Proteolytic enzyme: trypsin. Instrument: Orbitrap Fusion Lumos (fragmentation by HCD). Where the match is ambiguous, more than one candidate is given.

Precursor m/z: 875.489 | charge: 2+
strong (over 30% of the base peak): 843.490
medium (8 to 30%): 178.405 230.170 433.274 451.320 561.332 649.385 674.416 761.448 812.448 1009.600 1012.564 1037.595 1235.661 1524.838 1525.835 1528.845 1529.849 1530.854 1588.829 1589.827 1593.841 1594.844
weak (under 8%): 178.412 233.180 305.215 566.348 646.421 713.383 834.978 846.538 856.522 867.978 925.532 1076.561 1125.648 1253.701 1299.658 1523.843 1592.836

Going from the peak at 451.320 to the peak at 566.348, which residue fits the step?
Observed difference: 115.028. Matching residue: aspartate (D). Residue mass: 115.027.

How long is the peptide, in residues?
Length: 9 residues.

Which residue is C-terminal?
Lysine (K).

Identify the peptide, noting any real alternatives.
(tmtpro)-QQLSLYM(ox)DK(tmtpro)
Conf.: almost certain

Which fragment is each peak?
- cleaved tag, 305.22
- b1, 433.27
- y1, 451.32
- b2, 561.33
- y2, 566.35
- a3, 646.42
- y3-CH4SO, 649.39
- b3, 674.42
- y3, 713.38
- b4, 761.45
- y4-CH4SO, 812.45
- prec-CH4SO++, 843.49
- b5-H2O, 856.52
- y5-CH4SO, 925.53
- a6, 1009.60
- y6-CH4SO, 1012.56
- b6, 1037.60
- y6, 1076.56
- y7-CH4SO, 1125.65
- b8-CH4SO, 1235.66
- y8-CH4SO, 1253.70
- b8, 1299.66

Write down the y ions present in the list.
y1, y2, y3 and y6.

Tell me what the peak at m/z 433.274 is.
m/z 433.274: b1, the first residue (Q), charge 1+.